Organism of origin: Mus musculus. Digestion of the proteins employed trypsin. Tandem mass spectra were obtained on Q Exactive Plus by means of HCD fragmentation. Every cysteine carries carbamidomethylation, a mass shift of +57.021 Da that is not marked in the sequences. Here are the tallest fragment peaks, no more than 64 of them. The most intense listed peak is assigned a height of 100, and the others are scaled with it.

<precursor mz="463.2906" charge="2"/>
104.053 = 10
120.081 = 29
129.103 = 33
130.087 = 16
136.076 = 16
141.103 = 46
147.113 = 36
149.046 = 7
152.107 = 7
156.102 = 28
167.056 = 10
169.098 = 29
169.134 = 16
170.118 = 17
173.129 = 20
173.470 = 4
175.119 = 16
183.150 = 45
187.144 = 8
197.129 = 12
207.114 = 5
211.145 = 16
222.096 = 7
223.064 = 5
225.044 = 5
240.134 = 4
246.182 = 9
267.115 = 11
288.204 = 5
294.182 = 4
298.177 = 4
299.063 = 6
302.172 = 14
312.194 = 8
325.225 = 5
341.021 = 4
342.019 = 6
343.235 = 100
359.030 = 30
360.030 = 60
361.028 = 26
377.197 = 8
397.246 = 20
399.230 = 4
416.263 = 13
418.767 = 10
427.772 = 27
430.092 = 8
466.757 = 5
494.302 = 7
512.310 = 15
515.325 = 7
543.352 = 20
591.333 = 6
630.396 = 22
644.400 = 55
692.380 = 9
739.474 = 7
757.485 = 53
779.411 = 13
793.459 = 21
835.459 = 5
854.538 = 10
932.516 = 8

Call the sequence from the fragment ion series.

The precursor has m/z 463.2906 and charge 2+, which gives a neutral mass of 924.567 Da.

From the C-terminus, the y series, with water plus one proton (19.018) as its origin:
y1 147.113: +128.095 = K
y2 246.182: +99.069 = V
y3 343.235: +97.053 = P
y? 543.352: +200.117 = a mass that would fit L/I + S, or T + V
y? 644.400: +101.048 = T
y? 757.485: +113.085 = L/I
y? 854.538: +97.053 = P
Last y ion to MH+: 71.04 = A

Sequence with mass gaps: APLT(200.117 Da)PVK. Leu and Ile weigh the same, so both are written L.

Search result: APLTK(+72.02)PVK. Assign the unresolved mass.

200.117: K(+72.02), 200.116 by calculation
Calculated mass 924.564 Da; observed 924.567 Da.

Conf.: very likely
Assignments:
147.113 y1
246.182 y2
343.235 y3
543.352 y4
644.400 y5
757.485 y6
854.538 y7
427.772 y7++
169.098 b2
129.103 y1-H2O
130.087 y1-NH3
325.225 y3-H2O
739.474 y6-H2O
418.767 y7-H2O++
141.103 a2
294.182 internal PLT-H2O
312.194 internal PLT
397.246 internal K(+72.02)PV
512.310 internal PLTK(+72.02)